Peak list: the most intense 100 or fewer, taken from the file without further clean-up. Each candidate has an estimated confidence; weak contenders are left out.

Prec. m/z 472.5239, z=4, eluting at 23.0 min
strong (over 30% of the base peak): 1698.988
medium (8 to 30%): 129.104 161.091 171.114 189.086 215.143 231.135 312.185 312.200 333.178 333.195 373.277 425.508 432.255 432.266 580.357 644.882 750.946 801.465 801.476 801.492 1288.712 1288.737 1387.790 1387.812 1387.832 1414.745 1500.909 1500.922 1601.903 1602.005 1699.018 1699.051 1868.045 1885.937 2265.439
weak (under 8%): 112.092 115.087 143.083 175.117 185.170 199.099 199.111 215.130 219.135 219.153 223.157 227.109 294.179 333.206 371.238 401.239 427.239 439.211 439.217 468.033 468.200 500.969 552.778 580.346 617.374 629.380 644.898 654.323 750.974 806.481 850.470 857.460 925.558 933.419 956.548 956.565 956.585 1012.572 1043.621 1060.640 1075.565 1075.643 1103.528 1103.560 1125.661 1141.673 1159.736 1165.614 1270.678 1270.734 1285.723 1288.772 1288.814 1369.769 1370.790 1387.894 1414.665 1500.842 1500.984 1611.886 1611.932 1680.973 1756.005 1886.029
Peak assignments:
175.117,y1
432.255,y4
617.374,y6
1060.640,y10
580.346,y11(2+)
1288.737,y12
644.882,y12(2+)
1387.812,y13
1500.909,y14
750.946,y14(2+)
500.969,y14(3+)
1601.903,y15
801.465,y15(2+)
401.239,y15(4+)
1698.988,y16
189.086,b2
1270.678,b12
1611.886,b16
956.565,y9-NH3
1141.673,y11-H2O
1270.734,y12-H2O
1369.769,y13-H2O
1370.790,y13-NH3
1680.973,y16-H2O
161.091,a2
Putative peptide: STPTLVEVSRSLGKVGTR (almost certain, 99%)
Monoisotopic mass: 1886.0585 Da; Precursor mass error: +4.2 ppm; Intensity explained: 33%; Backbone bonds with an ion: 11 of 17; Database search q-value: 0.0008; Protein: Albumin (ALB, P02769); Position in protein: 442-459; Species: Bos taurus; Observed mass: 1886.066 Da; Residues whose order the peaks leave open: S1-T2, S9-L12, G13-K14, V15-G16

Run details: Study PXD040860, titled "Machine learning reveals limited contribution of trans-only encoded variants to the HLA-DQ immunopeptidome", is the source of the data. Derived from Homo sapiens. Conditions of this sample: run type: fraction series; strain: IHW09043; material: HLA-homozygous B lymphoblastoid cells; medium: RPMI with 15% fetal bovine serum and sodium pyruvate; extract: HLA-DQ-bound peptides (SPVL3 antibody affinity eluate); fraction: RP-HPLC fraction 22. Prep note: protease digestion skipped. The instrument was TripleTOF 5600.